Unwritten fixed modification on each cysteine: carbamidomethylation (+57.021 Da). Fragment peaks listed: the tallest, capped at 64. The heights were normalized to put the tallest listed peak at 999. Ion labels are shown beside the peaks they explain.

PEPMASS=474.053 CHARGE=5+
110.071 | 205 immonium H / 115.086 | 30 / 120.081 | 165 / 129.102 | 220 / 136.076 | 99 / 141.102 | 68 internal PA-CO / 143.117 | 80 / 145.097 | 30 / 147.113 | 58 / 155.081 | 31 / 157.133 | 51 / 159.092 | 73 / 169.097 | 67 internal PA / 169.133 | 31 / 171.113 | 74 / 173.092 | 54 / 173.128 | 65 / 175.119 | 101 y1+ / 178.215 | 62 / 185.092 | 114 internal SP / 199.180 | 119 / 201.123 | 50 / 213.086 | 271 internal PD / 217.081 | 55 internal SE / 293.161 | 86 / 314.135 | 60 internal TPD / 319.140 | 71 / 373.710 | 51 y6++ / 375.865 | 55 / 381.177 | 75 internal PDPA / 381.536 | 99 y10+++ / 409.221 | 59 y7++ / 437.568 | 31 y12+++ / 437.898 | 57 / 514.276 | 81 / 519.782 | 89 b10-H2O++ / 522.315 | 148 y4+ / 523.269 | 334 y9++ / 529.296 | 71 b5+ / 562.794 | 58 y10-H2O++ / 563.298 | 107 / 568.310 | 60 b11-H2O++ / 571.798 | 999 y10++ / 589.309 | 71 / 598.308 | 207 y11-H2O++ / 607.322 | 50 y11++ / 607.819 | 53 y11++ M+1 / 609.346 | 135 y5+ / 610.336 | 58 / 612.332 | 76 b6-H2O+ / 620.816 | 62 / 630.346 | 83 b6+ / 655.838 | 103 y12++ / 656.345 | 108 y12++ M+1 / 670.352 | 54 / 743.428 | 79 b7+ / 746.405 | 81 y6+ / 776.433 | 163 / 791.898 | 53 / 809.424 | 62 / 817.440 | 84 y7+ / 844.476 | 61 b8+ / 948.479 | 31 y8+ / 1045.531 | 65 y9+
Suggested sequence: AKSELTLTPDPAPPMAHSPLHR
Confidence: 99%
Mods: none
Formula: C104H168N30O31S
Monoisotopic mass: 2365.2212 Da
Intensity explained: 65%
Cleavages seen: 14 of 21
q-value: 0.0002
Measured neutral mass: 2365.229 Da
Order not fixed by the main ion series: A1-L5, P9-D10, P19-H21

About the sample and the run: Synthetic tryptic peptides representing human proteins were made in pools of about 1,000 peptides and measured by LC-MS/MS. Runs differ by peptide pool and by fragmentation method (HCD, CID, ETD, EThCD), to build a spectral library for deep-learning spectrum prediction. Instrument used: Orbitrap Fusion ETD. Fragmentation used: HCD. The peptides are synthetic standards.